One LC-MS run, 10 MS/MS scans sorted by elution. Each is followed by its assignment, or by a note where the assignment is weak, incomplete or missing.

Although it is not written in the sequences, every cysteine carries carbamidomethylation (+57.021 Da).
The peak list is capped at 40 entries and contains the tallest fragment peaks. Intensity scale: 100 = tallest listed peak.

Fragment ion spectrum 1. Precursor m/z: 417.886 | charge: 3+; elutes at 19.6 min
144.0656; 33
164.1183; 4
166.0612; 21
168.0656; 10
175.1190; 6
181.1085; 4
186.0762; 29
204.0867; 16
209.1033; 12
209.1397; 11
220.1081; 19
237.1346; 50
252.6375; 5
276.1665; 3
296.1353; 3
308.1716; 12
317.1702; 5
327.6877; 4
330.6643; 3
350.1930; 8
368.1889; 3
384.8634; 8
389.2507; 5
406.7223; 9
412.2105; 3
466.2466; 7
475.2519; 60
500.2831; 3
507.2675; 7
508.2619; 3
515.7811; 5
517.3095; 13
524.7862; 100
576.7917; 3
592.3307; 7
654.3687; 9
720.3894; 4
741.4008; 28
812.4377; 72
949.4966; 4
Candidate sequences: unknown

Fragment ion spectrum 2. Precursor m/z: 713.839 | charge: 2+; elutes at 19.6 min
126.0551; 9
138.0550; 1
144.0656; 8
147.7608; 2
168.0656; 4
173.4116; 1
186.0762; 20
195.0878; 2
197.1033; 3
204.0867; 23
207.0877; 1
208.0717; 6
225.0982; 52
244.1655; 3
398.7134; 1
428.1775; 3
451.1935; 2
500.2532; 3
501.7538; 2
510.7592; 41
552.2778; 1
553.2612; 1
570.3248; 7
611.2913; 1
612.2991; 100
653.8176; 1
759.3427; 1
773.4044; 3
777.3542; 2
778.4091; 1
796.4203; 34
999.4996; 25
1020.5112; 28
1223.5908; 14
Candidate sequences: unknown

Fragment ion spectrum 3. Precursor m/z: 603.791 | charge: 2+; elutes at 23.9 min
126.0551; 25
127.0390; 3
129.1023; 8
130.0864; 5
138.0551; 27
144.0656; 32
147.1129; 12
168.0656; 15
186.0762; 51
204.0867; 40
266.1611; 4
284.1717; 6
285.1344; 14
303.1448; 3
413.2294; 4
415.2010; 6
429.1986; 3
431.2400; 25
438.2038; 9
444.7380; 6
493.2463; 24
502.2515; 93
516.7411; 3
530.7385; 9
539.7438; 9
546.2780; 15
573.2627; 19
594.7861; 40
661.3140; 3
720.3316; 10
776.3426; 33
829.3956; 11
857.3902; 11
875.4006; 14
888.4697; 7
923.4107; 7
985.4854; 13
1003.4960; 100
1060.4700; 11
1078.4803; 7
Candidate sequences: no reliable match

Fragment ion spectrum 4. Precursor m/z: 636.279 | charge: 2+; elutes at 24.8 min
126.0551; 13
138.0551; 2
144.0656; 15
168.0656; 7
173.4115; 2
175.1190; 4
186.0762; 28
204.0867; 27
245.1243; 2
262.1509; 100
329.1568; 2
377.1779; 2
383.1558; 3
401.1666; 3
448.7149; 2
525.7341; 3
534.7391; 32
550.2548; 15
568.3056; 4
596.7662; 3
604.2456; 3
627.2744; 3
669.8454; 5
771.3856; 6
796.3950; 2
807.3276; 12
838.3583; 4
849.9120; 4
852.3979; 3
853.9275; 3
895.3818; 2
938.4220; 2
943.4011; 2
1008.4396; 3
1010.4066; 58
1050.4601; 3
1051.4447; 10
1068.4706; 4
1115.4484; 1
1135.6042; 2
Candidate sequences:
1) GDRFS[+203.0794]EDSR, strong
Monoisotopic mass: 1270.5426 Da
Matched intensity: 47%
Cleavages seen: 5 of 8
Source protein: Receptor-type tyrosine-protein phosphatase gamma (PTPRG, P23470)
Organism: Homo sapiens
Labelled peaks:
175.1190 y1
245.1243 y2-NH3
262.1509 y2
329.1568 b3
377.1779 y3
550.2548 y7++
627.2744 parent-H2O++
895.3818 b6
943.4011 y6
1010.4066 b7

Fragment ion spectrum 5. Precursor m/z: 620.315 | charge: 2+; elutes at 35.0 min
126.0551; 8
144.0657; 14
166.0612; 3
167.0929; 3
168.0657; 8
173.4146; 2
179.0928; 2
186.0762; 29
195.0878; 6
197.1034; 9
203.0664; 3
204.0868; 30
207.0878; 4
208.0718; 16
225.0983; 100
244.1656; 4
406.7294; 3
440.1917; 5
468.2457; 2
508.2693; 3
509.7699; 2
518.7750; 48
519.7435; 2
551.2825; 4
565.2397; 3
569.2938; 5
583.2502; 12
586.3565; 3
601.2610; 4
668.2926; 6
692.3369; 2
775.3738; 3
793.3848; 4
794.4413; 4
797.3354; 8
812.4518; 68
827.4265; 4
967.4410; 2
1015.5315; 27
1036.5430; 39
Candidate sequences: not identified

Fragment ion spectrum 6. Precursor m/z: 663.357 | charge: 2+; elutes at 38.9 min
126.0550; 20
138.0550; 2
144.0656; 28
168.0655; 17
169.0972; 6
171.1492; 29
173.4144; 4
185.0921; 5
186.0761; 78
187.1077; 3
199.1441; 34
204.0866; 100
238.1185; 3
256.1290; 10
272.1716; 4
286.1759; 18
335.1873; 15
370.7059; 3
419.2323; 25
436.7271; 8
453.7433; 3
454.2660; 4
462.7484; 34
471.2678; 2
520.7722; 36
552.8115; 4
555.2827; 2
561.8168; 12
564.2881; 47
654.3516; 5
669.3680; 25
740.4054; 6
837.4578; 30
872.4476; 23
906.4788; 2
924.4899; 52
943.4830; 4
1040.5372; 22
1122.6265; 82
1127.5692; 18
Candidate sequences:
1) VVSPAPT[+203.0794]AQPR, strong
Monoisotopic mass: 1324.6987 Da
Matched intensity: 33%
Cleavages seen: 6 of 10
Source protein: Papilin (PAPLN, O95428)
Organism: Homo sapiens
Labelled peaks:
171.1492 a2
199.1441 b2
238.1185 int(SPA-H2O)
256.1290 int(SPA)
272.1716 y2
286.1759 b3
436.7271 y6++
454.2660 b5
471.2678 y4
520.7722 y8++
555.2827 y9-H2O++
564.2881 y9++
654.3516 parent-H2O++
872.4476 y6
943.4830 y7
1040.5372 y8
1127.5692 y9

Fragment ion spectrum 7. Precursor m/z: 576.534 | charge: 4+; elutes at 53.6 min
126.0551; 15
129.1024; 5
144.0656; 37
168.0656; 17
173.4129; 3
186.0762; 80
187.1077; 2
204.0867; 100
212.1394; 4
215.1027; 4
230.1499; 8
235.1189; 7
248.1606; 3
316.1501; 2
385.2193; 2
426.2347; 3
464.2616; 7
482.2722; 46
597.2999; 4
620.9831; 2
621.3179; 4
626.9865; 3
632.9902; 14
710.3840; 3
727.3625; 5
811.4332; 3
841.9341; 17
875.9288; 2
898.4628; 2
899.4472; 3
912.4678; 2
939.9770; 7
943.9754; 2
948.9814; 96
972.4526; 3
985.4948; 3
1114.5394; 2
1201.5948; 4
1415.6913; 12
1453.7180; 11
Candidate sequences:
1) VDTKPLEES[+203.0794]S[+203.0794]TLDPHTK, moderate
2) VDTKPLEESS[+203.0794]T[+203.0794]LDPHTK, very weak
3) VDTKPLEES[+203.0794]ST[+203.0794]LDPHTK, very weak
Positional isomers that this scan does not fully resolve.
Source protein: Nidogen-2 (NID2, Q14112)
Organism: Homo sapiens
Labelled peaks, assuming the first:
129.1024 y1-H2O
187.1077 a2
215.1027 b2
230.1499 y2-H2O
248.1606 y2
316.1501 b3
385.2193 y3
426.2347 b4-H2O
464.2616 y4-H2O
482.2722 y4
597.2999 y5
710.3840 y6
811.4332 y7
912.4678 b8

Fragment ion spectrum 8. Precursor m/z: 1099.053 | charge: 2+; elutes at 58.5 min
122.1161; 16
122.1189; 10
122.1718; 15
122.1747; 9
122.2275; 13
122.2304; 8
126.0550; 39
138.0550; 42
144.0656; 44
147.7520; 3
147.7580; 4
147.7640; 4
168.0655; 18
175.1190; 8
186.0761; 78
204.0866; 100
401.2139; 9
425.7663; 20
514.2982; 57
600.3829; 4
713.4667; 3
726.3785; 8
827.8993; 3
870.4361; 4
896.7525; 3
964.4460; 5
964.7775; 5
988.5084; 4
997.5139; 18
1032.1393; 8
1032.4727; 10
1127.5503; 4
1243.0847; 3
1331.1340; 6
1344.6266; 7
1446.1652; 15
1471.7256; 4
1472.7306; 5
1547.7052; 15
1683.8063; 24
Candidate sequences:
1) ALPRPAT[+203.0794]T[+203.0794]QEPDIPER, very weak
Labelled peaks:
175.1190 y1
401.2139 y3
514.2982 y4
726.3785 y6
1471.7256 b10
1472.7306 b10 13C
1683.8063 b12

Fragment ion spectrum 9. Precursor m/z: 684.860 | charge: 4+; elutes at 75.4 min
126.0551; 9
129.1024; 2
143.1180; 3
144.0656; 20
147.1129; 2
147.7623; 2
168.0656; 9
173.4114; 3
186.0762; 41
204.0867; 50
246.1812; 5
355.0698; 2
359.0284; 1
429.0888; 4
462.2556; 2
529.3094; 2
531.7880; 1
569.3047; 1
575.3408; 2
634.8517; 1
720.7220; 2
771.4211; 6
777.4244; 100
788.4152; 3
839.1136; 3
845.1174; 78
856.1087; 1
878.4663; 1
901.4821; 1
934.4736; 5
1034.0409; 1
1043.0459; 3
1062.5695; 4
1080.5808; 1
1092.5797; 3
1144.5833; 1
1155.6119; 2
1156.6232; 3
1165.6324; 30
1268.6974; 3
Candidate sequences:
1) GLTTRPGS[+203.0794]GLT[+203.0794]NIKTEEISEVK, very weak
2) GLT[+203.0794]T[+203.0794]RPGSGLTNIKTEEISEVK, very weak
3) GLTTRPGSGLT[+203.0794]N[+203.0794]IKTEEISEVK, very weak
4) GLTTRPGS[+203.0794]GLTN[+203.0794]IKTEEISEVK, very weak
Positional isomers that this scan does not fully resolve.
Labelled peaks, assuming the first:
129.1024 y1-H2O
143.1180 a2
147.1129 y1
246.1812 y2
462.2556 y4
529.3094 b5
531.7880 y9++
575.3408 y5
788.4152 y12-H2O++
856.1087 y20+++
934.4736 y8
1062.5695 y9

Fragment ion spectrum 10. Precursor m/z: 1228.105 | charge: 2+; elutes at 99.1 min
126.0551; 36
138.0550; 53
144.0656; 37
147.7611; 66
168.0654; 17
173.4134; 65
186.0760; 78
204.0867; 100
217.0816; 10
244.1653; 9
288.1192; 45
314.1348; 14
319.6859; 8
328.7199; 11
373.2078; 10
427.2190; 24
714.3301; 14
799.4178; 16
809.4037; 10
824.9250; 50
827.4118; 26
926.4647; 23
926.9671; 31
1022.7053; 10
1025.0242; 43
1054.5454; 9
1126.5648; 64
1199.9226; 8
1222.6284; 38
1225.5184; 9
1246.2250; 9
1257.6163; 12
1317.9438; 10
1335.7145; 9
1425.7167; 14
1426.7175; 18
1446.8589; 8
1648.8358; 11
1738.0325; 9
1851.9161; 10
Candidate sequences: not identified

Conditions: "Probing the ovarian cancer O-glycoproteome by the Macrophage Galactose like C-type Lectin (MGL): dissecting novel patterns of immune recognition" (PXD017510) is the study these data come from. This one is from Homo sapiens. Sample details: strain: SKOV-3; material: total cell lysate; genotype: COSMC knockout (SimpleCell); medium: McCoy's 5a with 10% fetal calf serum; health: ovarian cancer; extract: VVA lectin weak affinity chromatography Tn-glycopeptide enrichment. Protein cleavage by trypsin. Spectra were recorded on Orbitrap Fusion using HCD fragmentation.